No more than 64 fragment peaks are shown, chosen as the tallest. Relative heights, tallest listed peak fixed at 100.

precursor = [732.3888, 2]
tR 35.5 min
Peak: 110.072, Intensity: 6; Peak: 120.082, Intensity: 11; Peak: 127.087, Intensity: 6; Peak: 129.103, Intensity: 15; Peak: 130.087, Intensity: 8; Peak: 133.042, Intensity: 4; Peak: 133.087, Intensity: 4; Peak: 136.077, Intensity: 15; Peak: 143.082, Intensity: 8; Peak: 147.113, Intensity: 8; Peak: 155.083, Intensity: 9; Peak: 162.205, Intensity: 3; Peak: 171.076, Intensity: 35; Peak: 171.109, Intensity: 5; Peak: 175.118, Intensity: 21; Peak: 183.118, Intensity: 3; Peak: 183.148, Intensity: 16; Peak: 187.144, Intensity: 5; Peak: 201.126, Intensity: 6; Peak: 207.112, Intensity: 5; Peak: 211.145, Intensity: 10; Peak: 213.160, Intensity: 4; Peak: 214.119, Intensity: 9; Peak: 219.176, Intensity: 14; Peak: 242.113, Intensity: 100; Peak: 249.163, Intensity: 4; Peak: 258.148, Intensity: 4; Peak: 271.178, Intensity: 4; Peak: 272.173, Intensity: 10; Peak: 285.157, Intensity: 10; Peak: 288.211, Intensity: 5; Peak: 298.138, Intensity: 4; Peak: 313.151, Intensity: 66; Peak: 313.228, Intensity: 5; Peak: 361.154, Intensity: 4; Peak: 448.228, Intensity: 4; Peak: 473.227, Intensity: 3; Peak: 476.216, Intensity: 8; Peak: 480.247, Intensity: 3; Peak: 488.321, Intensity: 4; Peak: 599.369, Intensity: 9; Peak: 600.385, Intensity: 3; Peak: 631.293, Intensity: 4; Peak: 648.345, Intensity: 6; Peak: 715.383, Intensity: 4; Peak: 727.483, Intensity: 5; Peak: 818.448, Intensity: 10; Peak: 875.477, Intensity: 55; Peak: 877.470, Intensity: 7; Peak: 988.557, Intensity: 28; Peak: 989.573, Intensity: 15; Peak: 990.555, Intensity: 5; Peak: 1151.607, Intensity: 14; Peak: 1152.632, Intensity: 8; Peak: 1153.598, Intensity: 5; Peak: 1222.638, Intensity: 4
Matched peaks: [(175.118, "y1+"), (488.321, "y4+"), (648.345, "y5+"), (818.448, "y7+"), (875.477, "y8+"), (988.557, "y9+"), (1151.607, "y10+"), (1222.638, "y11+"), (171.076, "b2+"), (242.113, "b3+"), (313.151, "b4+"), (476.216, "b5+"), (271.178, "y2-NH3+"), (143.082, "a2+"), (214.119, "a3+"), (285.157, "a4+"), (361.154, "internal IC(cam)S"), (133.042, "imm(C(cam))"), (136.077, "imm(Y)")]
Top candidate: (+26)-SGAAYIGGIC(cam)SLLR
Confidence in the match: probable
Lower-ranked matches: none in contention
Monoisotopic mass: 1462.7602 Da; Precursor mass error: +1.9 ppm; Intensity explained: 62%; Backbone bonds with an ion: 9 of 13; Organism: Mus musculus; Precursor neutral mass: 1462.763 Da; Residues whose order the peaks leave open: S1-G2, G8-I9, S11-L13

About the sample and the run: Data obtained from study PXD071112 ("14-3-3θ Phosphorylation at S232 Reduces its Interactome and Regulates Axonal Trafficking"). Biological source: Mus musculus. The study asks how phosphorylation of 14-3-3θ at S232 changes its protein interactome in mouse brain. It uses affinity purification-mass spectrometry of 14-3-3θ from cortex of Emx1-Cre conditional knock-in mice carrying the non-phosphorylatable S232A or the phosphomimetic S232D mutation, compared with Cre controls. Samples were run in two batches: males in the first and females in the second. Conditions of this sample: material: cerebral cortex; genotype: 14-3-3θ S232D knock-in; sex: male; time: 3 months of age; extract: anti-14-3-3θ immunoprecipitation. Cleavage enzyme: trypsin. Which instrument and fragmentation? LTQ Orbitrap Velos and HCD.